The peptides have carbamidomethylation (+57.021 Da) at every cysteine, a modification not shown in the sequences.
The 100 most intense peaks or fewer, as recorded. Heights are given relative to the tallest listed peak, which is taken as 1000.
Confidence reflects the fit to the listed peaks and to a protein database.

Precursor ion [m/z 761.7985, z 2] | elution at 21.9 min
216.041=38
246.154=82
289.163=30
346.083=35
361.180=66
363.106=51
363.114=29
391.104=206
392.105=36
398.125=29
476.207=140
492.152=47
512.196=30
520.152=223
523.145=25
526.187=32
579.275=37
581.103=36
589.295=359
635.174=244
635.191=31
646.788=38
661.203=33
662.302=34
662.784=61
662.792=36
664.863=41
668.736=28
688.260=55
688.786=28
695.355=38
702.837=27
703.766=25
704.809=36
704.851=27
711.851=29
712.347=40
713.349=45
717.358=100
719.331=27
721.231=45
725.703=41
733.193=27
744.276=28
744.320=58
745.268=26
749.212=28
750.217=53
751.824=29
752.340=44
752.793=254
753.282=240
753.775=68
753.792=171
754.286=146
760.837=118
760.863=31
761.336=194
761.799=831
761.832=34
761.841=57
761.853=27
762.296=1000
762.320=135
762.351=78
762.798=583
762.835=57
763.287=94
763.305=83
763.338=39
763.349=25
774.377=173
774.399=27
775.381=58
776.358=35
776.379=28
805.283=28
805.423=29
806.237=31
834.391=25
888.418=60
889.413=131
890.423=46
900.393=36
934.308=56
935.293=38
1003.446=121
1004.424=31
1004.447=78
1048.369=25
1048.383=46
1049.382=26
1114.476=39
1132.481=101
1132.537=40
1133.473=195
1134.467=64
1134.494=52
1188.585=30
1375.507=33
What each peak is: 246.154 (y2); 361.180 (y3); 476.207 (y4); 589.295 (y5); 717.358 (y6); 774.377 (y7); 888.418 (y8); 1003.446 (y9); 1132.481 (y10); 1375.507 (y11); 688.260 (y11^2); 391.104 (b2); 520.152 (b3); 635.174 (b4); 749.212 (b5); 806.237 (b6); 934.308 (b7); 1114.476 (y10-18); 363.114 (a2); 492.152 (a3); 752.793 (p-18^2); 753.282 (p-17^2); 761.799 (p^2); 216.041 (imm(Y(ph))); 392.105 (b2 isotope); 775.381 (y7 isotope); 776.379 (y7 2nd isotope); 1004.447 (y9 isotope)
Candidates, best first:
- FY(+79.97)EDNGQLDDAR, firm
Modified residues: phosphorylation on Y2; Chemical formula: C61H88N17O27P; Calculated mass: 1521.5773 Da; Explained intensity: 42%; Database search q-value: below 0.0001; Source protein: Pre-mRNA-splicing factor SYF1 (XAB2, Q9HCS7); Measured neutral mass: 1521.582 Da; Order not shown by the fragments: A11-R12

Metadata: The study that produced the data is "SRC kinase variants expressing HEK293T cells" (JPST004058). The sample derives from Homo sapiens. Recorded for this sample: strain: HEK293T; material: cell lysate; extract: TiO2 phosphopeptide enrichment. enzyme=trypsin.